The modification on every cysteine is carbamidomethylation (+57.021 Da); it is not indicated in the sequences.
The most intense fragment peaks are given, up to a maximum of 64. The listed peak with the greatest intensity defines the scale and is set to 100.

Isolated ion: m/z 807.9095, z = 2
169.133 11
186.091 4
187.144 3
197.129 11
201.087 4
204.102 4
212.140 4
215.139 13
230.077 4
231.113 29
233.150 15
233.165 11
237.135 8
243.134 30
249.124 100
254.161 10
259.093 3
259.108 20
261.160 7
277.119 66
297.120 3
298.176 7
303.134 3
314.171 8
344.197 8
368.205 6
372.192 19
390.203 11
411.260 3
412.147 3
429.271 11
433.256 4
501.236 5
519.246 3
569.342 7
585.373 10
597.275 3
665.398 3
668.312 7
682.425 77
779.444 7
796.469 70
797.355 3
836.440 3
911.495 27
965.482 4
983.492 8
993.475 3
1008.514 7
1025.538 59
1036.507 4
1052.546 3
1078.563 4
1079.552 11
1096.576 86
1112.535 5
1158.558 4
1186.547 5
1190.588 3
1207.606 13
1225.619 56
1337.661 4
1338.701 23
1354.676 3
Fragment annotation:
* 233.150 = y(2)
* 429.271 = y(4)
* 585.373 = y(5)
* 682.425 = y(6)
* 796.469 = y(7)
* 911.495 = y(8)
* 1025.538 = y(9)
* 1096.576 = y(10)
* 1225.619 = y(11)
* 1338.701 = y(12)
* 277.119 = b(2)
* 390.203 = b(3)
* 519.246 = b(4)
* 1186.547 = b(10)
* 215.139 = y(2)-H2O
* 411.260 = y(4)-H2O
* 665.398 = y(6)-NH3
* 779.444 = y(7)-NH3
* 1008.514 = y(9)-NH3
* 1078.563 = y(10)-H2O
* 1079.552 = y(10)-NH3
* 1207.606 = y(11)-H2O
* 259.108 = b(2)-H2O
* 372.192 = b(3)-H2O
* 501.236 = b(4)-H2O
* 249.124 = a(2)
* 1158.558 = a(10)
* 169.133 = PV-CO internal
* 197.129 = PV internal
* 201.087 = EA internal
* 230.077 = ND internal
* 233.165 = FL-CO internal
* 243.134 = LE internal
* 254.161 = PR internal
* 261.160 = FL internal
* 298.176 = PVT internal
* 314.171 = LEA internal
* 368.205 = NPR internal
Sequences that fit:
1) EFLEANDNPRPVTI | very high
PTMs: none
Molecular formula: C71H111N19O24
Precursor mass error: -0.3 ppm
Matched intensity: 86%
Backbone bonds with an ion: 10 of 13
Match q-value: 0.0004
From protein: 26S rRNA (cytosine-C(5))-methyltransferase nsun-1 (nsun-1, Q9TYV5)
Location: 220-233
Taxon: Caenorhabditis elegans
Cleavage: one end was not made by the enzyme
Residues whose order the peaks leave open: E1-F2, P11-V12, T13-I14

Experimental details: The sample under study is from Caenorhabditis elegans. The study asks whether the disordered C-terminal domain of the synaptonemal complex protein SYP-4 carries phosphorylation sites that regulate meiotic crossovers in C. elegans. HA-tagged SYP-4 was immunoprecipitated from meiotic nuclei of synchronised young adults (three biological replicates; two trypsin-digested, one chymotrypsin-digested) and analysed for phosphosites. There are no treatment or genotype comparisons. Protein cleavage by chymotrypsin.